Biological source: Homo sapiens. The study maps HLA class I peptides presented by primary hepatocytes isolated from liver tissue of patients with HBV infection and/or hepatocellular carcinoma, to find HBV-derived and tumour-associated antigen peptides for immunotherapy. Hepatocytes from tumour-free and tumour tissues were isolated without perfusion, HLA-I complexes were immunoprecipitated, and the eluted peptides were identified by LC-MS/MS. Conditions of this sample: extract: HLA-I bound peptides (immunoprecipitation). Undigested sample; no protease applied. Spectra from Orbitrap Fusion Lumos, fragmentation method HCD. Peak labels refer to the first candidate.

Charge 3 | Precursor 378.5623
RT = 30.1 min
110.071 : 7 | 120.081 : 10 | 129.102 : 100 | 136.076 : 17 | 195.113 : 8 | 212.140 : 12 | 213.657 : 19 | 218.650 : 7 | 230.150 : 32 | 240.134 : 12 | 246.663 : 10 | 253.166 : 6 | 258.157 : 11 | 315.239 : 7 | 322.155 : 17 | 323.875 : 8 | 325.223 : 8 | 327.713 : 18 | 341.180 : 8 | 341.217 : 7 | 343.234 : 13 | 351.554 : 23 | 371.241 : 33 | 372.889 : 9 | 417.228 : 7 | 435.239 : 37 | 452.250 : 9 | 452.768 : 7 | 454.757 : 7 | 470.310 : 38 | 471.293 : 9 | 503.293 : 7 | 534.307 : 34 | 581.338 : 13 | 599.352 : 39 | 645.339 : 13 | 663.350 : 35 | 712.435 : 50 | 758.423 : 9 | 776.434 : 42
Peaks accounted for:
mz,ion
322.155,y2
435.239,y3
534.307,y4
663.350,y5
776.434,y6
452.768,y7^2
503.293,y8^2
230.150,b2
258.157,y2-CH4SO
371.241,y3-CH4SO
417.228,y3-H2O
470.310,y4-CH4SO
599.352,y5-CH4SO
645.339,y5-H2O
712.435,y6-CH4SO
758.423,y6-H2O
471.293,y8-CH4SO^2
212.140,b2-H2O
341.217,b3-NH3
372.889,p-NH3^3
325.223,TKI-H2O internal
343.234,TKI internal
Candidate sequences:
1. KTKIEVIRM[+15.9949]	95%
Calculated monoisotopic mass: 1132.6638 Da; Precursor error: +1.1 ppm; Backbone bonds with an ion: 7 of 8; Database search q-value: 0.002; From protein: Serine/threonine-protein kinase N2 (PKN2, Q16513); Protein's organism: Homo sapiens; Stretches of unproven order: R8-M9